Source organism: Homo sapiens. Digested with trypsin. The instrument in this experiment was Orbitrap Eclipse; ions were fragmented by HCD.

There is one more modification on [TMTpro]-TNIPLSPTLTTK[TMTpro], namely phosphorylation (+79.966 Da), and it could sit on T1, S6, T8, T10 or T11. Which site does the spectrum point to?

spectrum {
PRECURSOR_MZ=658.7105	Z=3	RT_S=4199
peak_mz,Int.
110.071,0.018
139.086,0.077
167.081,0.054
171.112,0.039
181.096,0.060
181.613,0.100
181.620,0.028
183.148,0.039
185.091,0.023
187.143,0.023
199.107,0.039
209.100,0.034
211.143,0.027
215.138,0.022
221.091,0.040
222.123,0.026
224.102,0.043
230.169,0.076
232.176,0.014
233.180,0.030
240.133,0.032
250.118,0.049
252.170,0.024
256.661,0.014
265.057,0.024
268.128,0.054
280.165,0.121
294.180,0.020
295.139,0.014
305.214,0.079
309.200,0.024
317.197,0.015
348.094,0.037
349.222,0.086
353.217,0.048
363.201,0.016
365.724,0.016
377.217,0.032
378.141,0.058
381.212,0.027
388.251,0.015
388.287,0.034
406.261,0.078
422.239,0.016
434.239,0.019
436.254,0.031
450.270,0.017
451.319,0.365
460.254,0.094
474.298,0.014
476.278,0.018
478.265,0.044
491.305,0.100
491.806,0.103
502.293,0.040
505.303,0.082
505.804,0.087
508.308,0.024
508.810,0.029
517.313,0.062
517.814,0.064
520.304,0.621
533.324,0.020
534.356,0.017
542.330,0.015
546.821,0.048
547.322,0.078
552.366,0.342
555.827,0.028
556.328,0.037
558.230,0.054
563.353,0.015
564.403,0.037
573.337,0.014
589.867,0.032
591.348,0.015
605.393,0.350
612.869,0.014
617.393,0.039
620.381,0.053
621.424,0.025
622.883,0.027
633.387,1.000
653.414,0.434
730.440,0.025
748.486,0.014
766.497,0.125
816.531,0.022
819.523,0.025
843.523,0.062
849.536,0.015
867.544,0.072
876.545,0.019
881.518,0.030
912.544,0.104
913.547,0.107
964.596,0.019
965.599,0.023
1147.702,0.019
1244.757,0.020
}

The site is S6, and the peptide is written [TMTpro]-TNIPLS[Phospho]PTLTTK[TMTpro]. The ion evidence from y5 at 867.544 and y6 at 964.596 matches a modified S6 and not a modification on T8. y3 at 653.414, y4 at 766.497 and y5 at 867.544: consistent with S6, not with T10. It is S6, and not T1, that fits b1 at 406.261, b2 at 520.304 and b3 at 633.387.

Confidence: 99%
Marked peaks:
m/z 451.319: y1
m/z 552.366: y2
m/z 653.414: y3
m/z 766.497: y4
m/z 867.544: y5
m/z 964.596: y6
m/z 406.261: b1
m/z 520.304: b2
m/z 633.387: b3
m/z 730.440: b4
m/z 843.523: b5
m/z 534.356: y2-H2O
m/z 748.486: y4-H2O
m/z 849.536: y5-H2O
m/z 517.313: y7-H3PO4^2+
m/z 502.293: b2-H2O
m/z 912.544: b6-H3PO4
m/z 605.393: a3
m/z 171.112: PT-CO internal
m/z 181.096: PT-H2O internal
m/z 183.148: IP-CO internal
m/z 187.143: TL-CO internal
m/z 199.107: PT internal
m/z 211.143: IP internal
m/z 215.138: TL internal
m/z 265.057: S[Phospho]P internal
m/z 378.141: PLS[Phospho] internal
m/z 305.214: intact tag
m/z 517.814: y7-H3PO4^2+ M+1
m/z 913.547: b6-H3PO4 M+1
m/z 965.599: y6 M+1